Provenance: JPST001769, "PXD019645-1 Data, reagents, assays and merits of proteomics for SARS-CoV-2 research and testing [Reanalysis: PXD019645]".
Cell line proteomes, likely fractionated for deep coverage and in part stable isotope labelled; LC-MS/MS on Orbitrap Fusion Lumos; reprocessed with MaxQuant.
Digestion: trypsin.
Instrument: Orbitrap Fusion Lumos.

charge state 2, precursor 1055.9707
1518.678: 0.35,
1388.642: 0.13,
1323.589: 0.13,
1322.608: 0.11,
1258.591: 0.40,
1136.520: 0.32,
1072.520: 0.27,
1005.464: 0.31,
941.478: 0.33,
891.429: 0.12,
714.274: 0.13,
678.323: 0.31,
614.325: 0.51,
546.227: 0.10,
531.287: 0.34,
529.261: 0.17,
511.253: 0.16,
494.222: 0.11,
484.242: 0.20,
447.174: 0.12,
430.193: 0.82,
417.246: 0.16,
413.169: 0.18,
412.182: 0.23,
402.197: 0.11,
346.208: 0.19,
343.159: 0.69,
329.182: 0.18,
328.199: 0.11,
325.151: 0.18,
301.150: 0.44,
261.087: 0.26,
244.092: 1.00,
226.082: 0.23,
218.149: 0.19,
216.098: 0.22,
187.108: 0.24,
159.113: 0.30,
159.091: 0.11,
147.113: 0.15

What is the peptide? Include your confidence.
SVNEVMEWMNNVM(ox)NAQAK
Assignment confidence: secure

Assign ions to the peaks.
mz,ion
147.113,y1 +K
218.149,y2 +A
346.208,y3 +Q
417.246,y4 +A
531.287,y5 +N
678.323,y6 +M(ox)
891.429,y8 +NV
1136.520,y10 +MN
1322.608,y11 +W
187.108,b2 +SV
301.150,b3 +N
430.193,b4 +E
529.261,b5 +V
328.199,y3-H2O
329.182,y3-NH3
614.325,y6-CH4SO
941.478,y9-CH4SO
1072.520,y10-CH4SO
1258.591,y11-CH4SO
1518.678,y13-CH4SO
412.182,b4-H2O
413.169,b4-NH3
511.253,b5-H2O
159.113,a2
402.197,a4
216.098,int NE-CO
226.082,int NE-H2O
244.092,int NE
325.151,int VNE-H2O
343.159,int VNE
159.091,immonium W

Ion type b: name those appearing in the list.
b2, b3, b4 and b5.

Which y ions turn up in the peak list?
y1, y2, y3, y4, y5, y6, y8, y10 and y11.

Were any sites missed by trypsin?
No.